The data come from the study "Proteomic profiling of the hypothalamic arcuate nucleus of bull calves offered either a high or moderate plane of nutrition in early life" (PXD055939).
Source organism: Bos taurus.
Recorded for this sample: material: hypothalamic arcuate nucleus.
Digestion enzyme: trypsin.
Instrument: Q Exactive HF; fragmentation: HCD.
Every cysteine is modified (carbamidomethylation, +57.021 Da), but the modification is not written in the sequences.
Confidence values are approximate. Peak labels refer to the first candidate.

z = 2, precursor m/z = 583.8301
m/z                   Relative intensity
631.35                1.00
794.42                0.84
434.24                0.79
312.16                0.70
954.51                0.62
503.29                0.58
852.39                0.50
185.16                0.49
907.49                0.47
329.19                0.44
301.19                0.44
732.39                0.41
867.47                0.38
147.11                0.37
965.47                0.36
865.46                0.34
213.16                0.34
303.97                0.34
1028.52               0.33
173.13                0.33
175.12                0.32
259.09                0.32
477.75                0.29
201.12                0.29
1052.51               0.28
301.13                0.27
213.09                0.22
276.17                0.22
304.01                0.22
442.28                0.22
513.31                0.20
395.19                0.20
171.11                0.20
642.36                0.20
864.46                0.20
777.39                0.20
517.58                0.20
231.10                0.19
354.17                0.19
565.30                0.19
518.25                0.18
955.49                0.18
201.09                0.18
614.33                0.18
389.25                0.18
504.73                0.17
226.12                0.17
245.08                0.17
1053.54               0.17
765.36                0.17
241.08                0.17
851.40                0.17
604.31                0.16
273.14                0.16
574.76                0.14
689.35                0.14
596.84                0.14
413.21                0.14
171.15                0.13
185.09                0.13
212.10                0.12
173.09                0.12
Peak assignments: y1 +R = 175.12 | y3 +PG = 329.19 | y4 +L = 442.28 | y5 +A = 513.31 | y6 +E = 642.36 | y8 +PQ = 867.47 | y8^2+ = 434.24 | y9 +S = 954.51 | y9^2+ = 477.75 | b2 +IV = 213.16 | a2 = 185.16
Candidate: IVSPQEALPGR [confident, 99%]
PTMs: none
Mass error: +0.1 ppm
Share of listed intensity explained: 24%
Cleavages seen: 7 of 10
Source protein: Mitochondrial peptide methionine sulfoxide reductase (MSRA, P54149)
Residues: 28-38
Probable second peptide in the scan: EELYQNLTR, charge 2, m/z 583.30; its peaks: b2 = 259.09 | y2 = 276.17 | y3 = 389.25 | y4 = 503.29 | y5 = 631.35 | y6 = 794.42